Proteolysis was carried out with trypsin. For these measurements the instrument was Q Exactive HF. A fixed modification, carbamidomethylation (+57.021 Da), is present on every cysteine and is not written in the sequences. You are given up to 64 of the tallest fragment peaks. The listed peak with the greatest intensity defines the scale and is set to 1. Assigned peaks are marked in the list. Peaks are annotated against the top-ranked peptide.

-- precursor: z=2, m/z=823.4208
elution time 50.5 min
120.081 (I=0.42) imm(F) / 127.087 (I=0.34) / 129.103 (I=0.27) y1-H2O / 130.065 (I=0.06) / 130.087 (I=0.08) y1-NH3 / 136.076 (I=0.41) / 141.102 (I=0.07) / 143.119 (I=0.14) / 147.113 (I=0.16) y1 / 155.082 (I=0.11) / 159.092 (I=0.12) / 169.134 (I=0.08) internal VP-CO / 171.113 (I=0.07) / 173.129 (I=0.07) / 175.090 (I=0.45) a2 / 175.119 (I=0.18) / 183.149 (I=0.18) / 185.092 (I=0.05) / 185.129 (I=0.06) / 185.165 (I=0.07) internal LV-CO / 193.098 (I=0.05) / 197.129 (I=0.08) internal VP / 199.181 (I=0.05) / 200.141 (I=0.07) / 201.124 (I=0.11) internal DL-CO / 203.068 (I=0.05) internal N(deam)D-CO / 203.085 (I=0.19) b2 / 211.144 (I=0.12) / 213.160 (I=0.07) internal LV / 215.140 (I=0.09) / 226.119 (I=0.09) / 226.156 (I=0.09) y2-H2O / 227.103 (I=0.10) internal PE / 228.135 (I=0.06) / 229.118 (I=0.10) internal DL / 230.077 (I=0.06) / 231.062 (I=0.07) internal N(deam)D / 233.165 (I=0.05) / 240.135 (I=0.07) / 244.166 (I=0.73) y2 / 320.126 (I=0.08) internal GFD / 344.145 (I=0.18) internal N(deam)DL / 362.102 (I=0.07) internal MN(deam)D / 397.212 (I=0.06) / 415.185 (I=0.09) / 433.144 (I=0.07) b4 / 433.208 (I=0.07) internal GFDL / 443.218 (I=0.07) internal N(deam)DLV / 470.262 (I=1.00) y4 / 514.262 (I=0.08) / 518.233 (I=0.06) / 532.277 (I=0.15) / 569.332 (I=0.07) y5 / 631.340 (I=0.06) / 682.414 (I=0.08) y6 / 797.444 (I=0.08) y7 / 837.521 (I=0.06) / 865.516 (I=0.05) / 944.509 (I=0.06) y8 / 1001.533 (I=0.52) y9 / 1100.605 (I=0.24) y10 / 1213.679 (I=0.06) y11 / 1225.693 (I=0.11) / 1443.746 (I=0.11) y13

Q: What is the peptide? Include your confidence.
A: AMN(deam)DLVGFDLVPEPK (fairly confident, 95%)

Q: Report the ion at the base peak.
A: The ion y4 accounts for m/z 470.262: the last 4 residues (PEPK), charge 1+.

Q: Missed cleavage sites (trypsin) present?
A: Zero missed sites.

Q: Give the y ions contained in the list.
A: y1, y2, y4, y5, y6, y7, y8, y9, y10, y11 and y13.